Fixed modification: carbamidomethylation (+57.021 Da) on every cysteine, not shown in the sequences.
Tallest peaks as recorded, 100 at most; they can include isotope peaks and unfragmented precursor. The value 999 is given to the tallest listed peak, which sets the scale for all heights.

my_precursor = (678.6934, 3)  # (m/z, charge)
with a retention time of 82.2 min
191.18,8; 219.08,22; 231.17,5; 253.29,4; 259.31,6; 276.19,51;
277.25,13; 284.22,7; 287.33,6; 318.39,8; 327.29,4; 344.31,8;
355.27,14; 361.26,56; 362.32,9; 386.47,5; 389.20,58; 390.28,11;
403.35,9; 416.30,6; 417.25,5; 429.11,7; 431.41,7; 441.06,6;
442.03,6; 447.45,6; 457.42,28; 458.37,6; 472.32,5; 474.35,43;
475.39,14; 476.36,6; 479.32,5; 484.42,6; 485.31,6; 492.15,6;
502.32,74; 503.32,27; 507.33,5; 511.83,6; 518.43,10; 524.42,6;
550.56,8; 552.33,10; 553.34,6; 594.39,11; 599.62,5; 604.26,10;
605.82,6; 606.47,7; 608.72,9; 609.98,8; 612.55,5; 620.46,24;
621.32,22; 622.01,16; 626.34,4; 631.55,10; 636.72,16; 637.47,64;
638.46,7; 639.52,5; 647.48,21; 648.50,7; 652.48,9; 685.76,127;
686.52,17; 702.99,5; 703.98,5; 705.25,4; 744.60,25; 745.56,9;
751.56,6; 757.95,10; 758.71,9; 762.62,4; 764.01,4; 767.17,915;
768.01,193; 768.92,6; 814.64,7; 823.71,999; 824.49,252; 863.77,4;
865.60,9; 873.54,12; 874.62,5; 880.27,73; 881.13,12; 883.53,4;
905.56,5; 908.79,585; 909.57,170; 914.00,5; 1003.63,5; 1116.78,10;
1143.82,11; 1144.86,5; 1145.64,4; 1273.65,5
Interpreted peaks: 685.76 (y12(2+)); 457.42 (y12(3+)); 823.71 (y14(2+)); 880.27 (y15(2+)); 908.79 (y16(2+)); 219.08 (b2); 276.19 (b3); 389.20 (b4); 647.48 (b6-H2O); 361.26 (a4); 474.35 (a5); 767.17 (y13(2+) or b14(2+)); 390.28 (b4+i); 648.50 (b6-H2O+i)
Best candidate: AFGLLYPGVNEELEQARK
Posterior probability: 99%
Other contenders: -
Modifications: none | Chemical formula: C92H144N24O28 | Precursor mass error: +0.1 ppm | Intensity explained: 68% | Cleavages seen: 4 of 17 | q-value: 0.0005 | From protein: Uncharacterized protein (mhp493, Q600G2) | Protein positions: 494-511 | Measured neutral mass: 2033.058 Da

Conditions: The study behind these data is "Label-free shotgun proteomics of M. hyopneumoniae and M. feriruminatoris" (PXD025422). The study's record names Mesomycoplasma hyopneumoniae 232 and Mycoplasma feriruminatoris. The sample: strain: 232; material: cells; medium: Hayflick medium without glucose with 0.5% sodium pyruvate; time: 48 h growth. Digestion was done with trypsin. For these measurements the instrument was LTQ Orbitrap Velos and fragmentation was done by CID. Fragment m/z values are accurate only to about 0.5.